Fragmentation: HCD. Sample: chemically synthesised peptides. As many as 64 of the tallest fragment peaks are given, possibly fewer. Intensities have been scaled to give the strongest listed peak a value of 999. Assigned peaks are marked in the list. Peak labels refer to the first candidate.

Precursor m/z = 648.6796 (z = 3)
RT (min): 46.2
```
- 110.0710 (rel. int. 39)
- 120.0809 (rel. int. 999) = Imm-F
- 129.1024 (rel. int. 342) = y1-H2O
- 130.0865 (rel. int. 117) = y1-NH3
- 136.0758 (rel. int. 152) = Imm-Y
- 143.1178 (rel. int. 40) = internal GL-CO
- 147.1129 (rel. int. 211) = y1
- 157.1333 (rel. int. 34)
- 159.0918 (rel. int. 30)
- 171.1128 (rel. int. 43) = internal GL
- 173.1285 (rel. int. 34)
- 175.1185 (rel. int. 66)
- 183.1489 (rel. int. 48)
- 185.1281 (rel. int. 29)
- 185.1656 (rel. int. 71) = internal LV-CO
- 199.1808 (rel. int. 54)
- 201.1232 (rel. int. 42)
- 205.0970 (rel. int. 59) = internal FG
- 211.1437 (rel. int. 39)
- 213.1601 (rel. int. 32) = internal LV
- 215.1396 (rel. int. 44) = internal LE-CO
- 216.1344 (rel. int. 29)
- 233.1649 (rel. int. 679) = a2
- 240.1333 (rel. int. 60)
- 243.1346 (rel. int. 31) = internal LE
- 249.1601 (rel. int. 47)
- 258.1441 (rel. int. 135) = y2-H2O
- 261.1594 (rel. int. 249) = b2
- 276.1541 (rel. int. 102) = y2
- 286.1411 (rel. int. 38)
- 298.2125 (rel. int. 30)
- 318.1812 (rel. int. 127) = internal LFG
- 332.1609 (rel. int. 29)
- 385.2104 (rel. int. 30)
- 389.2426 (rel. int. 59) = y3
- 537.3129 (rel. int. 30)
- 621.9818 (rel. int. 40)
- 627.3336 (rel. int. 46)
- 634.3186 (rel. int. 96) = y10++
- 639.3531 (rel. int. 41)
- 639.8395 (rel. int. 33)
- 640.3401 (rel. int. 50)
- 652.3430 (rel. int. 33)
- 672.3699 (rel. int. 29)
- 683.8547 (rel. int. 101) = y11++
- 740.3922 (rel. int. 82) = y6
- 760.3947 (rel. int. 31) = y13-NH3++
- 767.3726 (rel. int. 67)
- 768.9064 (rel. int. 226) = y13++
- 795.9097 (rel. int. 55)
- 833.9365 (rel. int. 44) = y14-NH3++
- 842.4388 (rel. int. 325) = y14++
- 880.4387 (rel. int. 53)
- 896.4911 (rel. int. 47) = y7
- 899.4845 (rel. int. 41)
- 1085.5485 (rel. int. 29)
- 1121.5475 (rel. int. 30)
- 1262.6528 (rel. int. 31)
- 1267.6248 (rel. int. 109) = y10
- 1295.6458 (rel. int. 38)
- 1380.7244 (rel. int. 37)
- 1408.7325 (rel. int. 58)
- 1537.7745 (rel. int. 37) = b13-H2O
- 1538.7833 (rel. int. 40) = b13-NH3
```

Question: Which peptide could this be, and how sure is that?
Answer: FLFGLVNQERTSYLEK (confidence 99%)